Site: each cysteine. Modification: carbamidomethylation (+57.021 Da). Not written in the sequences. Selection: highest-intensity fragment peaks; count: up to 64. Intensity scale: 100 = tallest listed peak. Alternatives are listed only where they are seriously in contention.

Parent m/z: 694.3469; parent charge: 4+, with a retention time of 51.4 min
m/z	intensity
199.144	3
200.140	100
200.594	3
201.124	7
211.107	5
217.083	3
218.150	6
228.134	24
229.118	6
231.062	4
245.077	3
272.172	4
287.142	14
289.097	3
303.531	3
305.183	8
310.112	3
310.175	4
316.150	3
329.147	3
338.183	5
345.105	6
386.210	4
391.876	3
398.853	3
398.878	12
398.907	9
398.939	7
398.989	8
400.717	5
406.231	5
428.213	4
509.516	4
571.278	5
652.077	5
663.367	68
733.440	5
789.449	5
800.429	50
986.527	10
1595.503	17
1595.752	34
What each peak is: 218.15 = y2, 305.18 = y3, 406.23 = y4, 663.37 = y7, 800.43 = y8, 400.72 = y8++, 986.53 = y10, 228.13 = b2, 201.12 = y2-NH3, 211.11 = b2-NH3, 200.14 = a2, 229.12 = int. LD, 231.06 = int. DD, 345.11 = int. DDN
Matches:
#1 NLDDNIDDKRLEEAFSVHGSITSAK, 90%
Modified residues: none
Elemental formula: C117H188N34O44
Calculated mass: 2773.3519 Da
Source protein: Polyadenylate-binding protein (G4VQ61)
Location: 302-326
Observed mass: 2773.358 Da
Order not shown by the fragments: N1-L2, D3-F15, S16-V17, G19-I21, A24-K25

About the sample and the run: Biological source: Schistosoma mansoni. enzyme=trypsin.